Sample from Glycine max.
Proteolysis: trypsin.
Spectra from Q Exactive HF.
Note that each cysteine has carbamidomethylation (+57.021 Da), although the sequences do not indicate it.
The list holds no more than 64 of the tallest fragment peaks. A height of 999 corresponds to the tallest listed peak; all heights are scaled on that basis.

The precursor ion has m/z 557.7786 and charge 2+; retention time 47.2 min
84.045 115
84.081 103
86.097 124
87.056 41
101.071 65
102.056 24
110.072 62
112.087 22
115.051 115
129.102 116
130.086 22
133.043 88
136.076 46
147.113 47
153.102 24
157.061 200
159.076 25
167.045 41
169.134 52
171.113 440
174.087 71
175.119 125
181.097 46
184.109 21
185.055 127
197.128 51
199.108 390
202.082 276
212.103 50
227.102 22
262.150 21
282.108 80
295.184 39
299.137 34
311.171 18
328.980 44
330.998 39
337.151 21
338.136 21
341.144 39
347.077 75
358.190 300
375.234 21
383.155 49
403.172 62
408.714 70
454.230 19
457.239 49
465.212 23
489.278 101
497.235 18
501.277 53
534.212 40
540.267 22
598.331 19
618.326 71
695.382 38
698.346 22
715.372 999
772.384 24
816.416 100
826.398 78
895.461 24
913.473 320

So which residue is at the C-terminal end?
Arginine (R).

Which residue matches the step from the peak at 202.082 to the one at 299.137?
They sit 97.055 apart, and that matches proline (P) (residue mass 97.053).

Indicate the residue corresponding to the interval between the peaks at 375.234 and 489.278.
Delta = 114.044; match: asparagine (N) (residue mass 114.043).

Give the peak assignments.
y_1 +R 175.119; y_2 +S 262.150; y_3 +L 375.234; y_4 +N 489.278; y_5 +E 618.326; y_6 +P 715.372; y_6(2+) 358.190; y_7 +T 816.416; y_7(2+) 408.714; y_8 +P 913.473; y_8(2+) 457.239; b_2 +SN 202.082; b_3 +P 299.137; b_5 +TP 497.235; y_6-NH3 698.346; y_8-H2O 895.461; b_2-NH3 185.055; b_3-NH3 282.108; b_4-NH3 383.155; a_2 174.087; internal PT-CO 171.113; internal PT-H2O 181.097; internal NP-CO 184.109; internal PT 199.108; internal NP 212.103; internal PE 227.102; internal PEN 341.144; internal PENL 454.230; imm. E-H2O 84.045; imm. L/I 86.097; imm. N 87.056; imm. E 102.056; imm. R-NH3 112.087

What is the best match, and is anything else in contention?
SNPTPENLSR [high]

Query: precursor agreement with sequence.
Theory gives m/z 557.7780; the error is then +1.1 ppm.

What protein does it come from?
Protein TIC110, chloroplastic (LOC100810328, I1JHJ8), residues 952 to 961.